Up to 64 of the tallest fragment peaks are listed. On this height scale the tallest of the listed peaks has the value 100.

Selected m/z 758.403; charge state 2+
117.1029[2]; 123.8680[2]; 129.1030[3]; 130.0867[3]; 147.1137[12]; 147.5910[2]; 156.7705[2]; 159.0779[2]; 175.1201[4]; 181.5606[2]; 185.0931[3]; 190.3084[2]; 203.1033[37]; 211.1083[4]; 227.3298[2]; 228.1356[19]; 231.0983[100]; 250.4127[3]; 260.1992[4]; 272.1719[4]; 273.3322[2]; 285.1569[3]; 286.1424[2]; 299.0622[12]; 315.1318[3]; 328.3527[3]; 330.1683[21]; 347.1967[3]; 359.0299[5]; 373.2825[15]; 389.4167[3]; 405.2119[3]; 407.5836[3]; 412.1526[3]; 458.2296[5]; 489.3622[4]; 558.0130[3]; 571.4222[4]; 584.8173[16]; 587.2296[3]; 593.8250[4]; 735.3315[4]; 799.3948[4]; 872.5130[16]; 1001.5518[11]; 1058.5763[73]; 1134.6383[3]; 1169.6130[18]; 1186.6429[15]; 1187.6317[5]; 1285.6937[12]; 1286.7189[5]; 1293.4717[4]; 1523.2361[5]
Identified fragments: {"y1 +K": 147.11, "y2 +I": 260.20, "y3 +L": 373.28, "y5 +VV": 571.42, "y8 +DGQ(deam)": 872.51, "y9 +E": 1001.55, "y10 +G": 1058.58, "y11 +Q": 1186.64, "y11++": 593.83, "y12 +V": 1285.69, "b2 +TE": 231.10, "b3 +V": 330.17, "b4 +Q": 458.23, "y1-H2O": 129.10, "y1-NH3": 130.09, "y11-NH3": 1169.61, "y11-H2O++": 584.82, "a2": 203.10, "int VQ": 228.14, "int VQG": 285.16, "int GQ(deam)V": 286.14, "int QGE": 315.13}
Proposed peptide: TEVQGEDGQ(deam)VVLIK (firm, 99%)
Modified residues: deamidation on Q9; Elemental formula: C65H110N16O25; Calculated mass: 1514.7828 Da; Protein's organism: Homo sapiens; Observed mass: 1514.791 Da; Order not shown by the fragments: T1-E2, D7-Q9

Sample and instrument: Species of origin: Homo sapiens. The protein sample was treated with trypsin for digestion. Ions fragmented via HCD.